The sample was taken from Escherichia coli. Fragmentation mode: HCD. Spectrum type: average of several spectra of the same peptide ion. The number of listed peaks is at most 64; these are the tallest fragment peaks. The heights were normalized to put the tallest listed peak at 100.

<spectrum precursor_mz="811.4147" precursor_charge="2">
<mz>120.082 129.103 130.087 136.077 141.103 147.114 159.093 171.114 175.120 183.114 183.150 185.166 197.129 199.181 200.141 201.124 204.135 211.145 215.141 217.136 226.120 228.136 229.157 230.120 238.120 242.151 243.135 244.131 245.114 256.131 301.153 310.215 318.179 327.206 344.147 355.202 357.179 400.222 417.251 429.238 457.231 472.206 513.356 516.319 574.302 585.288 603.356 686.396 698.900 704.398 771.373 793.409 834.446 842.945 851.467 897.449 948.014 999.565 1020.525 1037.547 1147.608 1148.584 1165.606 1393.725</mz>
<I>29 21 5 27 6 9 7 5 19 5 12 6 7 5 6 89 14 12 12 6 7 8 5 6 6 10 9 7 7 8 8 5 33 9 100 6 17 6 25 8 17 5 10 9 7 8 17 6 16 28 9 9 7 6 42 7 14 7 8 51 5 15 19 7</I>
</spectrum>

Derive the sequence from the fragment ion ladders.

Precursor (2+) at m/z 811.4147: neutral mass 1620.815 Da.

y ions read from the C-terminal end; the starting point is water plus a proton (19.018):
y1 147.114: +128.096 = K
y2 204.135: +57.021 = G
y3 318.179: +114.044 = N
y4 417.251: +99.072 = V
y5 516.319: +99.068 = V
y6 603.356: +87.037 = S
y7 704.398: +101.042 = T
y8 851.467: +147.069 = F
y9 1037.547: +186.080 = W
y10 1165.606: +128.059 = Q
y12 1393.725: +228.119 = maybe D + L/I, or E + V; order not shown
Intact peptide (MH+) less the final y ion: 228.10 = maybe D + L/I, or E + V, or M + P, or N + N; order not shown

b series, N-terminal residue first, counted from a proton (1.007):
b? 344.147: +343.140 = a gap (residues unknown)
b? 457.231: +113.084 = L/I
b? 585.288: +128.057 = Q
b? 771.373: +186.085 = W

b 344.147 plus y 1393.725 differs from the neutral mass plus two protons by 115.04 = D

Partial sequence: <228.10>DLQWFTSVVNGK. Each L may be isoleucine.

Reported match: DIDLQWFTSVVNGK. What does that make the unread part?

228.10 Da is DI, whose residues add up to 228.111.
Peptide mass: 1620.815 Da (calculated).

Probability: 0.99
Peak labels: 120.082 is imm(F), 129.103 is y1-H2O, 130.087 is y1-NH3, 147.114 is y1, 159.093 is imm(W), 201.124 is a2, 204.135 is y2, 242.151 is LQ internal, 301.153 is y3-NH3, 318.179 is y3, 344.147 is b3, 357.179 is DLQ internal, 400.222 is y4-NH3, 417.251 is y4, 429.238 is a4, 457.231 is b4, 516.319 is y5, 574.302 is y10-H2O++, 585.288 is b5, 603.356 is y6, 704.398 is y7, 771.373 is b6, 834.446 is y8-NH3, 851.467 is y8, 1020.525 is y9-NH3, 1037.547 is y9, 1148.584 is y10-NH3, 1165.606 is y10, 1393.725 is y12